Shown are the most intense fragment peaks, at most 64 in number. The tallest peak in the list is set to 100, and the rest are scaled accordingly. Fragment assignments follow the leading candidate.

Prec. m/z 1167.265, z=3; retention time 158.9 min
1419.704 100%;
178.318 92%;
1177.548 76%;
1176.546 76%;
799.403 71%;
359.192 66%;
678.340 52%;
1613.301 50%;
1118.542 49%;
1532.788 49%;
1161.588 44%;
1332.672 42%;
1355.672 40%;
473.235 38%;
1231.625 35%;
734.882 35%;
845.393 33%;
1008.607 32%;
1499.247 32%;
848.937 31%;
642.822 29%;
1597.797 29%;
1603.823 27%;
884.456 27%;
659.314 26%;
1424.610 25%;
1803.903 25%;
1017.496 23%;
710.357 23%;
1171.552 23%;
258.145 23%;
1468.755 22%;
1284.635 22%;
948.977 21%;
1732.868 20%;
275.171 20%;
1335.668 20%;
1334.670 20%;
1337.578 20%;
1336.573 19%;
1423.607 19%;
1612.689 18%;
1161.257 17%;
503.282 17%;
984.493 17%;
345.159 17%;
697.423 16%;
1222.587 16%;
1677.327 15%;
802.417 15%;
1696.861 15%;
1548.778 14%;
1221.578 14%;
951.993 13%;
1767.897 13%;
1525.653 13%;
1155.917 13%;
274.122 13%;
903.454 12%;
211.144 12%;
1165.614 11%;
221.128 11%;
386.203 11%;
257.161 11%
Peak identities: {"y2": 275.171, "y4": 503.282, "y7": 903.454, "y8": 1017.496, "y9": 1118.542, "y10": 1231.625, "y11": 1332.672, "y12": 1419.704, "y12++": 710.357, "y13": 1532.788, "y14": 1603.823, "y14++": 802.417, "y15": 1732.868, "y16": 1803.903, "y17++": 951.993, "b3": 274.122, "b4": 345.159, "b11": 1171.552, "b12": 1284.635, "b12++": 642.822, "b13": 1355.672, "b13++": 678.340, "b14": 1468.755, "b14++": 734.882, "b15": 1597.797, "b15++": 799.403, "b16": 1696.861, "b16++": 848.937, "b17": 1767.897, "b17++": 884.456, "b18++": 948.977, "b19++": 984.493, "b28++": 1499.247, "b29++": 1548.778, "b30++": 1613.301, "b31++": 1677.327, "y2-H2O": 257.161, "y2-NH3": 258.145, "y3-H2O": 386.203, "prec-H2O+++": 1161.257, "prec-NH3+++": 1161.588}
Interpretation: AMAAIQANREDLALEVAEAISTLTNERDVEQK (99%)
Modifications: none | Molecular formula: C146H247N43O54S | Calculated monoisotopic mass: 3498.7624 Da | Share of listed intensity explained: 63% | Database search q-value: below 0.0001 | Precursor neutral mass: 3498.773 Da | Residues the ladder does not order: A1-A3, I5-D11, E26-D28
Likely co-fragmented peptide: EKLDGLYEC[Carbamidomethyl]ILC[Carbamidomethyl]AC[Carbamidomethyl]C[Carbamidomethyl]STSC[Carbamidomethyl]PSFWWNPDK [z=3] - y3 359.192, y4 473.235, y5 659.314, y6 845.393, y9 1176.546, b10 1221.578, b11 1334.670, y10 1336.573, y11 1423.607

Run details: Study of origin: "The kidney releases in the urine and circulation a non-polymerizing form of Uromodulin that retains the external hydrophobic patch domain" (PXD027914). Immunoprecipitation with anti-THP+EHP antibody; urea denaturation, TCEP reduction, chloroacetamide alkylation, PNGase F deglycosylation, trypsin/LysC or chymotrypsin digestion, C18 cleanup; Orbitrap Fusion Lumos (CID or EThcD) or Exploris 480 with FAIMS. Conditions of this sample: organism: Homo sapiens; method: Orbitrap Fusion Lumos, trypsin digest, EThcD. The protease used was trypsin. Dissociation method: HCD.